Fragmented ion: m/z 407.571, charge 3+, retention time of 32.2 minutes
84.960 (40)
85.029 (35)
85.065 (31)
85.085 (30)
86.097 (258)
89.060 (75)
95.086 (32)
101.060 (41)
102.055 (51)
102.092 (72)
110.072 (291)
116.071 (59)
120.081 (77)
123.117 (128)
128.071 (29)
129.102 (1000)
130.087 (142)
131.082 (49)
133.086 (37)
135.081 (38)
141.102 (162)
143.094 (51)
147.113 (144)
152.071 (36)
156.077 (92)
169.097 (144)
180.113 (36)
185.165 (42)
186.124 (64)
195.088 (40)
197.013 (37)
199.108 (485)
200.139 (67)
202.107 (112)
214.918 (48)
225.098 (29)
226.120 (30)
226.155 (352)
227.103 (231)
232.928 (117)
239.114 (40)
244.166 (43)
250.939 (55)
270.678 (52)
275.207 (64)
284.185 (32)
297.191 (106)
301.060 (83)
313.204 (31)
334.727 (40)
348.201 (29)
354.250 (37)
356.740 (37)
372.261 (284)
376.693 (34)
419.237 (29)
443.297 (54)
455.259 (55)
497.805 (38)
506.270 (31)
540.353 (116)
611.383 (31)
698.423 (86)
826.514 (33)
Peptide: PEPAKSAPAPKK, almost certain, 99%
Modifications: none | Elemental formula: C55H93N15O16 | Calculated mass: 1219.6925 Da | Bonds covered: 9 of 11 | Observed mass: 1219.691 Da
Peak identities:
y1+: 147.11
y2+: 275.21
y3+: 372.26
y4+: 443.30
y5+: 540.35
y5++: 270.68
y6+: 611.38
y7+: 698.42
y8+: 826.51
y10++: 497.81
b2+: 227.10
y1-H2O+: 129.10
y1-NH3+: 130.09
y3-H2O+: 354.25
a2+: 199.11
int. PAK: 297.19
int. PAKSA: 455.26
imm E: 102.06

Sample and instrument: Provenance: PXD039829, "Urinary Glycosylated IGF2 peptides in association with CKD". The sample is from Homo sapiens. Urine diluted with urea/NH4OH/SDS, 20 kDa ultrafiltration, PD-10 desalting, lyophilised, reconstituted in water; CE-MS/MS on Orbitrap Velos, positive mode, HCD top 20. Experimental condition: material: urine; method: CE-MS/MS, Orbitrap Velos, positive mode, HCD. The spectra come from peptides that were not subjected to protease digestion.